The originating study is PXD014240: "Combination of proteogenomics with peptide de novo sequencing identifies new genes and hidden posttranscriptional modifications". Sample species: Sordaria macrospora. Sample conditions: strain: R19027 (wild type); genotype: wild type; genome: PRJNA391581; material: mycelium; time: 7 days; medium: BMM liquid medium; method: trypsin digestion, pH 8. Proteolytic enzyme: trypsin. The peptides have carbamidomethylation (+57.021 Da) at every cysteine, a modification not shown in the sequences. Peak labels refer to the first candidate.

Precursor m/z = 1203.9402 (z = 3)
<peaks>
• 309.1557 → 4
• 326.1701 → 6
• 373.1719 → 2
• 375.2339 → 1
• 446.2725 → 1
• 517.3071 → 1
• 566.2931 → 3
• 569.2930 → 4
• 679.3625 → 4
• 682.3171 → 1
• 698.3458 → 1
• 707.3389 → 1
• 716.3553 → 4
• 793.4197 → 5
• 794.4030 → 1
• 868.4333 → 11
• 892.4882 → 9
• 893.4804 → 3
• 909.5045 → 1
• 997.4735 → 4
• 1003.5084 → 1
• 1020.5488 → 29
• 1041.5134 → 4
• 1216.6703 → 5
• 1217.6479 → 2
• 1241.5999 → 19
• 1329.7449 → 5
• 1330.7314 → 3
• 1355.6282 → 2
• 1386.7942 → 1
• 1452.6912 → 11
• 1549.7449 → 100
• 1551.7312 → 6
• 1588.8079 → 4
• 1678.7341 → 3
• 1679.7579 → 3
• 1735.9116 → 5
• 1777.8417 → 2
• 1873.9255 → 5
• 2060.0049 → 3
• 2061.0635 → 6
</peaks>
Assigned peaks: 375.2339 [y3], 446.2725 [y4], 517.3071 [y5], 868.4333 [y8], 997.4735 [y9], 1241.5999 [y11], 1355.6282 [y12], 1452.6912 [y13], 1549.7449 [y14], 1777.8417 [y16], 566.2931 [b5], 793.4197 [b7], 892.4882 [b8], 1020.5488 [b9], 1216.6703 [b11], 1329.7449 [b12], 1588.8079 [b15], 1735.9116 [b16], 2061.0635 [b19], 1003.5084 [b9-NH3], 309.1557 [PPN internal], 326.1701 [PVE internal], 373.1719 [LGSD internal], 569.2930 [PVLGSD internal], 682.3171 [PPNPFE internal]
Ranked matches:
1. SLIHDLNVQPVLGSDFPVEPPNPFEGMYAAVTR - firm, 99%
Modified residues: none
Formula: C164H249N41O49S
Cleavages seen: 18 of 32
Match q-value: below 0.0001
From protein: Amidohydrolase 3 domain-containing protein (SMACR_06116, A0A8S9A1Y2)
Species: Sordaria macrospora
Residues the ladder does not order: S1-D5, L6-N7, P10-V11, G13-D15, V18-E19, P23-F24, G26-Y28, V31-R33